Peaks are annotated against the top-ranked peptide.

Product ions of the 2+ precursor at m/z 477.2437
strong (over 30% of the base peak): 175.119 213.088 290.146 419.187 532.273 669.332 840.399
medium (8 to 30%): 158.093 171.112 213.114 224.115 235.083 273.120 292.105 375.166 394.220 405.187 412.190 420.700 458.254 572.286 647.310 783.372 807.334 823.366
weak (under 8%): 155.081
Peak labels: 175.12: y_1 +R, 290.15: y_2 +D, 419.19: y_3 +E, 532.27: y_4 +L, 669.33: y_5 +H, 783.37: y_6 +N, 840.40: y_7 +G, 420.70: y_7^2+, 171.11: b_2 +LG, 158.09: y_1-17, 273.12: y_2-17, 823.37: y_7-17, 412.19: y_7-17^2+, 405.19: b_4-17, 647.31: b_6-17
Ranking:
  LGNHLEDR (near certain, 99%)
Mods: none | Chemical formula: C39H64N14O14 | Error: +0.2 ppm | Bonds covered: 7 of 7 | Protein: CREB-binding protein (CREBBP, Q92793) | Protein positions: 1334-1341 | Species: Homo sapiens | Precursor neutral mass: 952.473 Da | Stretches of unproven order: none

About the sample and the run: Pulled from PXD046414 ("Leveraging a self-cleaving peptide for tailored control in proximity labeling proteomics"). Species: Homo sapiens. Sample conditions: material: cells; extract: streptavidin pull-down of biotinylated proteins. The digest was prepared with trypsin. MS instrument: Q Exactive HF. Note that fragments of known charge are reported as if singly charged.